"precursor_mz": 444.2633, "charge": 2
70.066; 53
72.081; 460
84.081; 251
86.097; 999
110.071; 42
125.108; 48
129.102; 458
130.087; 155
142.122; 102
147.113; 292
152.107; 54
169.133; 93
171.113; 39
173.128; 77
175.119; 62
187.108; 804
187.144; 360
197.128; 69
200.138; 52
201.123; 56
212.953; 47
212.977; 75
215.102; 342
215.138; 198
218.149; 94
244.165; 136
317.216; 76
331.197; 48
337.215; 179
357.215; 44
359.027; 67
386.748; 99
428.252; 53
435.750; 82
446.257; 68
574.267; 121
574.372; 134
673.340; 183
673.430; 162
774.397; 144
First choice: DVVKEVAK (0.99)
PTMs: none
Precursor mass error: -0.4 ppm
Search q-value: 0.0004
Precursor neutral mass: 886.512 Da
Ion assignments:
72.08 → immonium V
84.08 → immonium K-NH3
129.10 → y1-H2O
130.09 → y1-NH3
147.11 → y1
171.11 → internal VA
187.11 → a2
200.14 → y2-H2O
201.12 → y2-NH3
215.10 → b2
218.15 → y2
317.22 → y3
337.22 → y6²⁺
357.22 → internal VKE
386.75 → y7²⁺
428.25 → y4-H2O
435.75 → precursor-NH3²⁺
446.26 → y4
673.43 → y6

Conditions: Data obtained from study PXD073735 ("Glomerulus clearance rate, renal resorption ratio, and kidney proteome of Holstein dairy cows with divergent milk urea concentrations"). The biological source of the sample is Bos taurus. Digest: trypsin. Mass spectrometer: Q Exactive HF.